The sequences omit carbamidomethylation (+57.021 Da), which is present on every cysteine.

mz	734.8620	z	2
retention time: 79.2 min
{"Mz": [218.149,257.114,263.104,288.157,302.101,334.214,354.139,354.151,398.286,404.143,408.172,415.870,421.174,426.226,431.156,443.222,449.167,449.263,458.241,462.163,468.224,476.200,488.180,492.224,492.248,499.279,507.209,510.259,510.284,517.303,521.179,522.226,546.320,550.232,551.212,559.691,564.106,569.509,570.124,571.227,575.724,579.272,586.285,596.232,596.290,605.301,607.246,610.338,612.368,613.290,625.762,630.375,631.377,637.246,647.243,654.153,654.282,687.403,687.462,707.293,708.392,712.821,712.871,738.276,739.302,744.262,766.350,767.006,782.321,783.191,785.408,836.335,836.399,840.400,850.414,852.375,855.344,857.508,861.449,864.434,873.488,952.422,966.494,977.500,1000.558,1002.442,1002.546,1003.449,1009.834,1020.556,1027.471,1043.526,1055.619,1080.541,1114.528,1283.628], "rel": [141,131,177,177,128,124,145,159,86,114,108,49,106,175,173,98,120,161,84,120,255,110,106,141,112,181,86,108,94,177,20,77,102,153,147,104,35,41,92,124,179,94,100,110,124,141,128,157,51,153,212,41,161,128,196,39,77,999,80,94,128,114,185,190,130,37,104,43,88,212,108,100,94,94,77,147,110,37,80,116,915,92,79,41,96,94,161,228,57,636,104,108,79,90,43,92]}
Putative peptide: GEDFFWGLTPTAK (confidence 0.99)
Elemental formula: C70H97N15O20; Calculated monoisotopic mass: 1467.7034 Da; Explained intensity: 32%; Bonds covered: 7 of 12; Stretches of unproven order: G1-D3, T9-T11, A12-K13
Explained peaks: 218.149: y2 | 517.303: y5 | 630.375: y6 | 687.403: y7 | 873.488: y8 | 1020.556: y9 | 302.101: b3 | 449.167: b4 | 596.232: b5 | 782.321: b6 | 952.422: b8 | 499.279: y5-H2O | 612.368: y6-H2O | 1002.546: y9-H2O | 431.156: b4-H2O | 421.174: a4 | 458.241: int. WGLT

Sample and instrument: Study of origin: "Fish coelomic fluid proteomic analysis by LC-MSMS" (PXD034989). For digestion, trypsin was used. Mass spectrometer: timsTOF Pro.